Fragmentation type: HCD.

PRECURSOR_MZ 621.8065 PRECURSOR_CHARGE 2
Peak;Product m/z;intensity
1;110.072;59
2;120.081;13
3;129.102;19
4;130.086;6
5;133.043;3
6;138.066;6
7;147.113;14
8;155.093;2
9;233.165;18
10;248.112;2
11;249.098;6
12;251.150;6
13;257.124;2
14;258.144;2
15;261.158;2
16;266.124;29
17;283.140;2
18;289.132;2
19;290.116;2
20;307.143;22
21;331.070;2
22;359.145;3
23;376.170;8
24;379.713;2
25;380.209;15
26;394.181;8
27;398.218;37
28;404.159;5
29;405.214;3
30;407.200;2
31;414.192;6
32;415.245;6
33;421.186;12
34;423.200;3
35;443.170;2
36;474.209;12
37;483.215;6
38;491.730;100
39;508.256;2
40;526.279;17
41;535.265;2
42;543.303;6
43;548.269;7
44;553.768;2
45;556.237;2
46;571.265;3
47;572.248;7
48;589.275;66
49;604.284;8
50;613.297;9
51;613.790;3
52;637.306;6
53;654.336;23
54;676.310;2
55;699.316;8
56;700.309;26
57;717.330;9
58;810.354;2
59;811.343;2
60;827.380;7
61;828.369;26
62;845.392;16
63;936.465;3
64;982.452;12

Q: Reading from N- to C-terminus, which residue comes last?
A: K (lysine).

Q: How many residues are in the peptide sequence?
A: Residues: 10.

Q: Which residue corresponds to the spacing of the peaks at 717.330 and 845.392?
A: The step is 128.062; glutamine (Q) has residue mass 128.059 and matches it.

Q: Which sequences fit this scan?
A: FLHQQPANC[Carbamidomethyl]K
P(correct): 99%
Competing matches: none

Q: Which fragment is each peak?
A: 491.730 [y8²⁺]; 589.275 [y5]; 110.072 [immonium H]; 398.218 [b3]; 266.124 [internal-HQ]; 700.309 [y6-NH3]; 828.369 [y7-NH3]; 654.336 [b5]; 307.143 [y2]; 129.102 [y1-H2O]; 233.165 [a2]; 526.279 [b4]; 845.392 [y7]; 380.209 [b3-H2O]; 147.113 [y1]; 120.081 [immonium F]; 421.186 [y3]; 474.209 [y4-H2O]; 982.452 [y8]; 613.297 [precursor-NH3²⁺]; 717.330 [y6]; 394.181 [internal-HQQ]; 548.269 [y9²⁺]; 572.248 [y5-NH3]; 483.215 [y8-NH3²⁺]; 251.150 [internal-LH]; 130.086 [y1-NH3]; 637.306 [b5-NH3]; 404.159 [y3-NH3]; 133.043 [immonium C(cam)]; 423.200 [y7²⁺]; 936.465 [b8]; 261.158 [b2]; 283.140 [internal-PAN]; 289.132 [y2-H2O]; 443.170 [internal-PANC[Carbamidomethyl]]; 257.124 [internal-QQ]; 290.116 [y2-NH3]